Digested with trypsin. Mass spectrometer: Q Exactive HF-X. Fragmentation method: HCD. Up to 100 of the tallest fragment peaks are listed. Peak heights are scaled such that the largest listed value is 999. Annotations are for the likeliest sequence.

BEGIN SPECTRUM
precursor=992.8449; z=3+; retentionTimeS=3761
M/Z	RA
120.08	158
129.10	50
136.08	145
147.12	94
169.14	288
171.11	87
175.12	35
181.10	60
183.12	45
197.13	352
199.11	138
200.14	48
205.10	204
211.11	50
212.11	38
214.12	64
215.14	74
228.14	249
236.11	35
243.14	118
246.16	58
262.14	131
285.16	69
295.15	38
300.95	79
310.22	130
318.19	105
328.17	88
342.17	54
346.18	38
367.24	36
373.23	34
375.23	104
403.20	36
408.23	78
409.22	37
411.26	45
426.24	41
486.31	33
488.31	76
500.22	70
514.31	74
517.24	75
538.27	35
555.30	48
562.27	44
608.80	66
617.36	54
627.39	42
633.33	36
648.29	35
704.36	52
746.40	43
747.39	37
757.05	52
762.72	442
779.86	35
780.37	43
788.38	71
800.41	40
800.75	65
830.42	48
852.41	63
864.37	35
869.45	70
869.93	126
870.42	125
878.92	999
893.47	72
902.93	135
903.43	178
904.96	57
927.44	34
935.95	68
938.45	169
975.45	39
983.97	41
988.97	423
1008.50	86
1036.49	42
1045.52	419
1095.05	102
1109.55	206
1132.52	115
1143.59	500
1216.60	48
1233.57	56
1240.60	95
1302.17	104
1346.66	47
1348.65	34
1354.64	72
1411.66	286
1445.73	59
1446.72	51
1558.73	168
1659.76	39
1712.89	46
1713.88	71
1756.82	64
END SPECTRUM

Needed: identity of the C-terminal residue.
R, that is, arginine.

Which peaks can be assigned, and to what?
175.12 = y1; 373.23 = y3; 1216.60 = y10; 608.80 = y10++; 788.38 = y13++; 852.41 = y14++; 902.93 = y15++; 938.45 = y16++; 988.97 = y17++; 1045.52 = y18++; 1095.05 = y19++; 1143.59 = y20++; 1302.17 = y23++; 1558.73 = y13-NH3; 779.86 = y13-NH3++; 310.22 = internal-LPV; 318.19 = internal-FGL; 367.24 = internal-GLPV; 411.26 = internal-PVIT; 120.08 = immonium F; 780.37 = y13-NH3++ 13C; 903.43 = y15++ 13C

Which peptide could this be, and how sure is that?
- MNKFGLPVITATQMLDSMEENPRPTR	99%
Likely also present: INPTFGNMTDFEELLDK (2+, m/z 992.48): 147.12 = y1; 228.14 = b2; 262.14 = y2; 375.23 = y3; 426.24 = b4; 488.31 = y4; 617.36 = y5; 746.40 = y6; 893.47 = y7; 1008.50 = y8; 1109.55 = y9; 1240.60 = y10; 1354.64 = y11; 1411.66 = y12; 1756.82 = y15